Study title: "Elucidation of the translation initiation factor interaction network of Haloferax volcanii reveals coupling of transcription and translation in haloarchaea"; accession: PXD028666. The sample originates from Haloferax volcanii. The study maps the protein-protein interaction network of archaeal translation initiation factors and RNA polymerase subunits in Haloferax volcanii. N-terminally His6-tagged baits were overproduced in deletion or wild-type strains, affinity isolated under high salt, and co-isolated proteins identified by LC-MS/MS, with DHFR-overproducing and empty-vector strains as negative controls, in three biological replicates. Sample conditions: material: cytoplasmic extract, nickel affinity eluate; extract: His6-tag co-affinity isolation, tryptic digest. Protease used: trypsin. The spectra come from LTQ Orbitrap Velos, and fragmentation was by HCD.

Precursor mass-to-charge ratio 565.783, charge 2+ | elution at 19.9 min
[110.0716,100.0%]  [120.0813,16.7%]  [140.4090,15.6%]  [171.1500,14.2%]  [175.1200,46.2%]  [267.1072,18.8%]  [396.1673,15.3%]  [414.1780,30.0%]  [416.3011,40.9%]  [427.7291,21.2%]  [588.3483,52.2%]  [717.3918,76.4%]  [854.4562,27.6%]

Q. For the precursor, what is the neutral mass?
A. A neutral mass of 1129.551 Da follows from (m/z − 1.00728) × 2.

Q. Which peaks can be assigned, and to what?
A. y1 +R = 175.1200 | y3 +KI = 416.3011 | y5 +GD = 588.3483 | y6 +E = 717.3918 | y7 +H = 854.4562 | y7^2 = 427.7291 | b3 +EFH = 414.1780 | b3-H2O = 396.1673 | immonium H = 110.0716 | immonium F = 120.0813

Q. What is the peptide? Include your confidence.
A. EFHEGDKIR, 99%

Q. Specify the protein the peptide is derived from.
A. HTH domain-containing protein (FQA18_02045, A0A6C0UTW8), residues 128 to 136; number of other genes with the same peptide: 1.

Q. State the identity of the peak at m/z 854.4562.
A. m/z 854.4562, ion y7, the last 7 residues (HEGDKIR), charge 1+.

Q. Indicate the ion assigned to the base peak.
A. It is immonium H at m/z 110.0716: the immonium ion of histidine.

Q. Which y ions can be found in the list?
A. y1, y3, y5, y6 and y7.